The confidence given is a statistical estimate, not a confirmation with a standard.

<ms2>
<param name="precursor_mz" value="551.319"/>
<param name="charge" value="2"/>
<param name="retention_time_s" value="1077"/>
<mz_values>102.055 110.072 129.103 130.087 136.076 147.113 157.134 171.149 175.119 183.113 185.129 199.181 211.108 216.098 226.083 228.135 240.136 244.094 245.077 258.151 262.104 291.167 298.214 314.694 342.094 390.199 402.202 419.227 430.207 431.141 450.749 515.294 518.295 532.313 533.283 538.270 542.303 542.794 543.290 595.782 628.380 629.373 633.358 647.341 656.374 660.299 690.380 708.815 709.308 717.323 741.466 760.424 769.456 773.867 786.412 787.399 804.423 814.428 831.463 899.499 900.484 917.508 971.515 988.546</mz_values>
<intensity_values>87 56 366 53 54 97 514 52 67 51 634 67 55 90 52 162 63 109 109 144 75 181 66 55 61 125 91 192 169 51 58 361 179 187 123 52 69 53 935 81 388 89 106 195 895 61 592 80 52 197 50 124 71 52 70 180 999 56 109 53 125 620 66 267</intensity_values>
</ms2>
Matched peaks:
| m/z | ion |
|---|---|
| 147.113 | y1 |
| 291.167 | y3 |
| 419.227 | y4 |
| 532.313 | y5 |
| 633.358 | y6 |
| 690.380 | y7 |
| 804.423 | y8 |
| 917.508 | y9 |
| 988.546 | y10 |
| 185.129 | b2 |
| 298.214 | b3 |
| 129.103 | y1-H2O |
| 130.087 | y1-NH3 |
| 402.202 | y4-NH3 |
| 786.412 | y8-H2O |
| 787.399 | y8-NH3 |
| 899.499 | y9-H2O |
| 900.484 | y9-NH3 |
| 450.749 | y9-NH3++ |
| 971.515 | y10-NH3 |
| 157.134 | a2 |
| 228.135 | internal-LN |
Candidate peptides: {"LALNGTIQGSK": "high, 99%"}
Mods: none; Molecular formula: C47H84N14O16; Monoisotopic mass: 1100.6190 Da; Share of listed intensity explained: 49%; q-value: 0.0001; Protein: tRNA-guanine(15) transglycosylase (tgtA, Q6LZL5); Taxon: Methanococcus maripaludis; Residues whose order the peaks leave open: G9-S10
Probably co-isolated: TRDGIIINEDDEAIEKKNE (4+), giving y2 262.104, y3 390.199, b4 430.207, y4 518.295, b5 543.290, y5 647.341, b6 656.374, y6 760.424, b7 769.456, y7 831.463

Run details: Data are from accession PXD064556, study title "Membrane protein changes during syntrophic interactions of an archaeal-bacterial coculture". Organisms in this study: Nitratidesulfovibrio vulgaris str. Hildenborough and Methanococcus maripaludis S2. Sample details: treatment: monoculture; material: whole cells; medium: CCMA medium, anaerobic, 37 °C; time: stationary phase. The enzyme used for digestion was trypsin. Run on Orbitrap Exploris 480, fragmented with HCD.